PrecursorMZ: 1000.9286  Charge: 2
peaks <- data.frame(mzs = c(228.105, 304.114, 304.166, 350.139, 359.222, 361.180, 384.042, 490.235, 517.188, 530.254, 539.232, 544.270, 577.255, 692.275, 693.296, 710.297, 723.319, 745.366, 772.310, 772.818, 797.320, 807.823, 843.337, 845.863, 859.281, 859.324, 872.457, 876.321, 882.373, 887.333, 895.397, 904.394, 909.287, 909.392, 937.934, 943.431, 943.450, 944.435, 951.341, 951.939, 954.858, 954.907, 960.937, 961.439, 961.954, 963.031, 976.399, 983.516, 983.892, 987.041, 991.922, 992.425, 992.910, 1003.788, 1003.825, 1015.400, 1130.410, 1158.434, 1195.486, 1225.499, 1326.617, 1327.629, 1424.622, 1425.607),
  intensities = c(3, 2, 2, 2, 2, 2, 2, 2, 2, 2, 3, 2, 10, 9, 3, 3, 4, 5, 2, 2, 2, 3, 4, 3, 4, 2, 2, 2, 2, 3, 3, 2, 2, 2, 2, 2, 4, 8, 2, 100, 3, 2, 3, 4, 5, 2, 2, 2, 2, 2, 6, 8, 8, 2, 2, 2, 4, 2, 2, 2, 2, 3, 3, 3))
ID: IVSSAGQLDRDS(+79.97)DSEGER (99%)
Modified residues: phosphorylation on S12; Chemical formula: C75H126N25O37P; Matched intensity: 59%; Backbone bonds with an ion: 9 of 17; Protein's organism: Homo sapiens; Neutral mass: 1999.843 Da; Specificity: one end was not made by the enzyme; Order not shown by the fragments: I1-S4, G6-D9, R10-D11, E17-R18
Peaks accounted for: 304.166 -> y(2), 361.180 -> y(3), 490.235 -> y(4), 577.255 -> y(5), 692.275 -> y(6), 859.281 -> y(7), 1130.410 -> y(9), 772.310 -> y(13)²⁺, 807.823 -> y(14)²⁺, 1424.622 -> b(13), 876.321 -> y(8)-H3PO4, 723.319 -> y(13)-H3PO4²⁺, 845.863 -> y(16)-H3PO4²⁺, 895.397 -> y(17)-H3PO4²⁺, 1326.617 -> b(13)-H3PO4, 951.939 -> parent-H3PO4²⁺, 991.922 -> parent-H2O²⁺, 992.425 -> parent-NH3²⁺, 772.818 -> y(13)²⁺ M+1, 1327.629 -> b(13)-H3PO4 M+1

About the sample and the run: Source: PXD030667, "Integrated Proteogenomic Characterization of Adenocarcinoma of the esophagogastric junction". Biological source: Homo sapiens. Protease: trypsin. Instrument | autoflex.